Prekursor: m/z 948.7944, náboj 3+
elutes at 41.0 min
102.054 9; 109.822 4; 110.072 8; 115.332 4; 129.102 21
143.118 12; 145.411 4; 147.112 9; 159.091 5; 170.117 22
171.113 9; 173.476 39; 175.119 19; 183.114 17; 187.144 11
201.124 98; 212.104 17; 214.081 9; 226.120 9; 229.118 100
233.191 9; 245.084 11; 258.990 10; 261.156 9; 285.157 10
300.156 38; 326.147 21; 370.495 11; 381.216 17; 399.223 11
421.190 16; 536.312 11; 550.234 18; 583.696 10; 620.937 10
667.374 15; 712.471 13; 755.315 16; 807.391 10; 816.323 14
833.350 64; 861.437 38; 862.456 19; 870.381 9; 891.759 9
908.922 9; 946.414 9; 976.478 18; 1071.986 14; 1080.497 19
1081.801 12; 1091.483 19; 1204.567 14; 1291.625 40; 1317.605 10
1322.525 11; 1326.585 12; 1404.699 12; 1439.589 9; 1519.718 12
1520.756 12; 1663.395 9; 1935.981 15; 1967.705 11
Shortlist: {"EVLGSSLPNNWQDISLDDGHMK(hib)FR": 0.40}
Observed mass: 2843.361 Da
Peak assignments: a1 (102.054), Imm-H (110.072), int(LG-CO) (143.118), Imm-W (159.091), int(LG) (171.113), y1 (175.119), a2 (201.124), int(PN) (212.104), b2 (229.118), int(PNN) (326.147), b4-H2O (381.216), b4 (399.223), y3 (536.312), y6 (861.437), y14-NH3++ (908.922), y7 (976.478), b20-H2O++ (1080.497), y8 (1091.483), y9 (1204.567), y10 (1291.625), y11 (1404.699), y12 (1519.718)

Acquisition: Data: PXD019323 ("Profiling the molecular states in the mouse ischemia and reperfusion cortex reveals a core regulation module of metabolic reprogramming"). Biological source: Mus musculus. Enzymatic digestion was performed using trypsin. Setup: Q Exactive Plus, HCD.